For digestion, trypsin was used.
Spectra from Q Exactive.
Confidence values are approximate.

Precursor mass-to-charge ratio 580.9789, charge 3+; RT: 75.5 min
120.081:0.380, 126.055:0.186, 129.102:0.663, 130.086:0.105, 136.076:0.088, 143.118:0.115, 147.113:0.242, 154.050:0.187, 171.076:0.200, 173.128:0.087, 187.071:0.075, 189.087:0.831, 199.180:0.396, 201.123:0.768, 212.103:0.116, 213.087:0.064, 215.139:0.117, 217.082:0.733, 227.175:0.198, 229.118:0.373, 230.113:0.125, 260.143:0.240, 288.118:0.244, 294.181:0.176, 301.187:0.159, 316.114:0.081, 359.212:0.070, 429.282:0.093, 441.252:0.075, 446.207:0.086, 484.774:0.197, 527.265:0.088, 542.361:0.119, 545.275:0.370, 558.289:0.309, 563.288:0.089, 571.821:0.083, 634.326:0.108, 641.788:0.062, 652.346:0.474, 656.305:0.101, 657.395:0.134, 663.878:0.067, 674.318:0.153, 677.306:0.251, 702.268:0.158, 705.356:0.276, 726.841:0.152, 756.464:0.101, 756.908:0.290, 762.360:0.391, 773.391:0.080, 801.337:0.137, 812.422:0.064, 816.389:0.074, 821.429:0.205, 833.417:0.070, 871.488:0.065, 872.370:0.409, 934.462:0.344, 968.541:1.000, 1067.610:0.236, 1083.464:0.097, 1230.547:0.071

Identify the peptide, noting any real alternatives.
1. VEGEMKVPDVDIKGPK, very high, 99%

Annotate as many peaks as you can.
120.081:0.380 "unassigned", 126.055:0.186 "unassigned", 129.102:0.663 "y1-H2O", 130.086:0.105 "y1-NH3", 136.076:0.088 "unassigned", 143.118:0.115 "unassigned", 147.113:0.242 "y1", 154.050:0.187 "unassigned", 171.076:0.200 "unassigned", 173.128:0.087 "unassigned", 187.071:0.075 "unassigned", 189.087:0.831 "unassigned", 199.180:0.396 "unassigned", 201.123:0.768 "a2", 212.103:0.116 "unassigned", 213.087:0.064 "unassigned", 215.139:0.117 "unassigned", 217.082:0.733 "unassigned", 227.175:0.198 "unassigned", 229.118:0.373 "b2", 230.113:0.125 "unassigned", 260.143:0.240 "unassigned", 288.118:0.244 "unassigned", 294.181:0.176 "unassigned", 301.187:0.159 "y3", 316.114:0.081 "int(EGE)", 359.212:0.070 "int(MKV)", 429.282:0.093 "y4", 441.252:0.075 "unassigned", 446.207:0.086 "int(GEMK)", 484.774:0.197 "y9(2+)", 527.265:0.088 "unassigned", 542.361:0.119 "y5", 545.275:0.370 "unassigned", 558.289:0.309 "unassigned", 563.288:0.089 "unassigned", 571.821:0.083 "unassigned", 634.326:0.108 "unassigned", 641.788:0.062 "unassigned", 652.346:0.474 "unassigned", 656.305:0.101 "b6-H2O", 657.395:0.134 "y6", 663.878:0.067 "y12(2+)", 674.318:0.153 "b6", 677.306:0.251 "unassigned", 702.268:0.158 "unassigned", 705.356:0.276 "unassigned", 726.841:0.152 "unassigned", 756.464:0.101 "y7", 756.908:0.290 "y14(2+)", 762.360:0.391 "unassigned", 773.391:0.080 "b7", 801.337:0.137 "unassigned", 812.422:0.064 "y15-H2O(2+)", 816.389:0.074 "unassigned", 821.429:0.205 "y15(2+)", 833.417:0.070 "unassigned", 871.488:0.065 "y8", 872.370:0.409 "unassigned", 934.462:0.344 "unassigned", 968.541:1.000 "y9", 1067.610:0.236 "y10", 1083.464:0.097 "unassigned", 1230.547:0.071 "unassigned"

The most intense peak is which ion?
The ion y9 gives the peak at m/z 968.541; it corresponds to the last 9 residues (PDVDIKGPK), charge 1+.

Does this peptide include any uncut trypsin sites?
2, after K6 and K13.